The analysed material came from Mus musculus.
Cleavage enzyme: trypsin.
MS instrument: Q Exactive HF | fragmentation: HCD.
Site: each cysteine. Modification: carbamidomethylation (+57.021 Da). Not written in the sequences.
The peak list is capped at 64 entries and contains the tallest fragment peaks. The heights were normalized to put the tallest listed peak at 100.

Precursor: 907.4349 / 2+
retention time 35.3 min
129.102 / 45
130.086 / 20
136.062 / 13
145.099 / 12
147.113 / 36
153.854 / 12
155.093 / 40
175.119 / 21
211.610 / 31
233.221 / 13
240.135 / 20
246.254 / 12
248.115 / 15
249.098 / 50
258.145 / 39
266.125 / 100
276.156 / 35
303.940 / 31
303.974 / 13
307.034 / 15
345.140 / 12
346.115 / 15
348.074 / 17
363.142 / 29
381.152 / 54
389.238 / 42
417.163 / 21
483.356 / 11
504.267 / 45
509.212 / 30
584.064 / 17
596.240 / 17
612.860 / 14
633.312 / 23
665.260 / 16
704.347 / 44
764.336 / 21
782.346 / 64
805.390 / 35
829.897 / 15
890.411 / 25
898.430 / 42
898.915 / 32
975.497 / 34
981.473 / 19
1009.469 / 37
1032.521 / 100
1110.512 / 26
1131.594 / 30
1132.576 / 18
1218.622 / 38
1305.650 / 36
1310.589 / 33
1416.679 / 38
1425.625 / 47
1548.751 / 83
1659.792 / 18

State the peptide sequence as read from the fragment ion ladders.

Taking the precursor at m/z 907.4349 with its charge of 2+, we get a neutral mass of 1812.855 Da.

We read the y series from the C-terminus, starting from water plus a proton (19.018):
y1 147.113: +128.095 = K
y2 276.156: +129.043 = E
y3 389.238: +113.082 = L/I
y4 504.267: +115.029 = D
y5 633.312: +129.045 = E
y6 704.347: +71.035 = A
y7 805.390: +101.043 = T
y9 975.497: +170.107 = a gap consistent with A + V, or G + L/I
y10 1032.521: +57.024 = G
y11 1131.594: +99.073 = V
y12 1218.622: +87.028 = S
y13 1305.650: +87.028 = S
y15 1548.751: +243.101 = a gap consistent with D + Q, or E + N, or G + W
The last y ion falls 265.11 short of MH+, which corresponds to a gap consistent with H + Q

b ions, from the N-terminus, starting at a proton (1.007):
b2 266.125: +265.118 = a gap consistent with H + Q
b3 381.152: +115.027 = D
b4 509.212: +128.060 = Q
b5 596.240: +87.028 = S
b7 782.346: +186.106 = a gap consistent with S + V
b? 1009.469: +227.123 = a gap consistent with A + R, or L/I + N, or Q + V
b? 1110.512: +101.043 = T
b? 1310.589: +200.077 = a gap consistent with A + E
b? 1425.625: +115.036 = D
Taking water and the last b ion from MH+ leaves 370.23 = an unresolved gap

Reading, N- to C-terminus: {265.118}DQSSVG{170.107}TAEDLEK (unresolved stretches are given as masses). L is written for L/I.

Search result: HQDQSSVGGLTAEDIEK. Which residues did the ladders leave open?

Gap 265.118 -> HQ (265.117)
Gap 170.107 -> GL (170.106)
Peptide mass: 1812.849 Da (calculated).

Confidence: 99%
Fragment ions:
  266.125 b2
  1032.521 y10
  1548.751 y15
  782.346 b7
  381.152 b3
  249.098 b2-NH3
  1425.625 b14
  504.267 y4
  129.102 y1-H2O
  704.347 y6
  389.238 y3
  898.430 precursor-H2O++
  258.145 y2-H2O
  1218.622 y12
  1416.679 y14-NH3
  1009.469 b10
  147.113 y1
  1305.650 y13
  805.390 y7
  276.156 y2
  975.497 y9
  1310.589 b13
  898.915 precursor-NH3++
  509.212 b4
  1131.594 y11
  363.142 b3-H2O
  1110.512 b11
  633.312 y5
  764.336 b7-H2O
  417.163 TAED internal
  130.086 y1-NH3
  981.473 a10
  1659.792 y16-NH3
  596.240 b5
  665.260 b6-H2O
  829.897 y16-H2O++
  248.115 b2-H2O